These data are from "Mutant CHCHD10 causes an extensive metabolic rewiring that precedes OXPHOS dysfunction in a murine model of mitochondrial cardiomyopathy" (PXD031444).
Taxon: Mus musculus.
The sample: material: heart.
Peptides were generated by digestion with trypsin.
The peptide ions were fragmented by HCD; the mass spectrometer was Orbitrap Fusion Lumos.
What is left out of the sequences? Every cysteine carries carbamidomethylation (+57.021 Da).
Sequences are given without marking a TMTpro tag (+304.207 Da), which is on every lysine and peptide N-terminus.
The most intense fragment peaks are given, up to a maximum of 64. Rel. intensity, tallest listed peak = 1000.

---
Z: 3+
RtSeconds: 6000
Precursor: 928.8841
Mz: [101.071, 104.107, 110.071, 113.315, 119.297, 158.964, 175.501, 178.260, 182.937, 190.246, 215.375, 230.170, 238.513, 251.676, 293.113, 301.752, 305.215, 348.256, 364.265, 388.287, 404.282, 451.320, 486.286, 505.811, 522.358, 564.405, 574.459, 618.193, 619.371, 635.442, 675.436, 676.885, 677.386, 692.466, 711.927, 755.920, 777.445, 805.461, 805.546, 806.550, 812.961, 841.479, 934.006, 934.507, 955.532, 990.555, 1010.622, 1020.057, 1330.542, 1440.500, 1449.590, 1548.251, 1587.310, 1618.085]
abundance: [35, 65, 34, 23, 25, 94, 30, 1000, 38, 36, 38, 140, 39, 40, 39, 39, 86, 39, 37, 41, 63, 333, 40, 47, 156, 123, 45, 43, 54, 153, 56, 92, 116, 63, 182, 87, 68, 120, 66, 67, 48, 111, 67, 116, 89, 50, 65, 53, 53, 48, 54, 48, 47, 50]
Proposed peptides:
1) ASKDQVDSAVQELLQLK, firm, 99%
Modifications: only the fixed ones | Formula: C104[13C]21H213N25[15N]6O38 | Intensity explained: 35% | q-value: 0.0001 | Protein: Bifunctional glutamate/proline--tRNA ligase (Eprs1, Q8CGC7) | Location: 923-939 | Taxon: Mus musculus
Identified fragments:
451.320	y1
564.405	y2
805.461	b10(2+)
934.507	b12(2+) 13C
677.386	b7(2+) 13C
676.885	b7(2+)
755.920	b9(2+)
305.215	cleaved tag
806.550	y4 13C
934.006	b12(2+)
805.546	y4
1010.622	b4
692.466	y3
675.436	y3-17
619.371	b6(2+)
990.555	b13(2+)
505.811	b4(2+)
348.256	a1
101.071	imm Q